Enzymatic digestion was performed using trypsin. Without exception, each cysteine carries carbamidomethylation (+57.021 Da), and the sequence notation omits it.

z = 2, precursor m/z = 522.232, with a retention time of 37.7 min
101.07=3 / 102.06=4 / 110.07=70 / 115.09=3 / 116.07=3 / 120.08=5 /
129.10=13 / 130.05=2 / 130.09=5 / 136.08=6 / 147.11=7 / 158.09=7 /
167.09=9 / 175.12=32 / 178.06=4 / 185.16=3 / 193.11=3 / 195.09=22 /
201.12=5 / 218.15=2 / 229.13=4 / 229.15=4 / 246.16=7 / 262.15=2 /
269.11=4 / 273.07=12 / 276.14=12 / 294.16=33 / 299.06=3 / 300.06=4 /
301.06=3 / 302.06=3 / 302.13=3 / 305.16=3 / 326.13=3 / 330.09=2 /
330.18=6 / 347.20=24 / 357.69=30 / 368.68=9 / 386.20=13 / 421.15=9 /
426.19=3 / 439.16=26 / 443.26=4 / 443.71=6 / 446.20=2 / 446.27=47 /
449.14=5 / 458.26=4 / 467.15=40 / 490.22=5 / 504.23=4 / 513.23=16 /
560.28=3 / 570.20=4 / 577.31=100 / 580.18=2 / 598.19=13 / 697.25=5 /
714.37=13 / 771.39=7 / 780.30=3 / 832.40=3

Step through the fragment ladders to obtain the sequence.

Converting the precursor at m/z 522.232 (2+) to neutral mass gives 1042.449 Da.

The y ladder begins at 19.018 (water plus a proton) and is read from the C-terminus:
y1 175.12: +156.10 = R
y2 246.16: +71.04 = A
y3 347.20: +101.04 = T
y4 446.27: +99.07 = V
y5 577.31: +131.04 = M
y6 714.37: +137.06 = H
y7 771.39: +57.02 = G
From the final y ion to the whole peptide (MH+): 272.07 = an unassigned stretch

b ladder, starting at 1.007 for a proton, read from the N-terminus:
b? 273.07: +272.06 = an unassigned stretch
b? 330.09: +57.02 = G
b? 467.15: +137.06 = H
b? 598.19: +131.04 = M

These steps get as far as [272.06 Da]GHMVTAR, leaving the gaps open.

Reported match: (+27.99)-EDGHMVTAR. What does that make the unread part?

(+27.99)-ED weighs 272.064, for the gap of 272.06.
Its calculated mass is 1042.450 Da, and the precursor gives 1042.449.

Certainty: 0.90
Identified fragments: immonium E (102.06), immonium H (110.07), a1 (130.05), y1-17 (158.09), internal-GH-28 (167.09), y1 (175.12), internal-GH (195.09), internal-VT (201.12), y2-17 (229.13), y2 (246.16), internal-HM (269.11), b2 (273.07), internal-GHM (326.13), b3 (330.09), y3-17 (330.18), y3 (347.20), y6^2 (357.69), y7^2 (386.20), a4 (439.16), y8^2 (443.71), y4 (446.27), b4-18 (449.14), b4 (467.15), precursor-18^2 (513.23), y5-17 (560.28), a5 (570.20), y5 (577.31), b5-18 (580.18), b5 (598.19), y6 (714.37), y7 (771.39), b7-18 (780.30)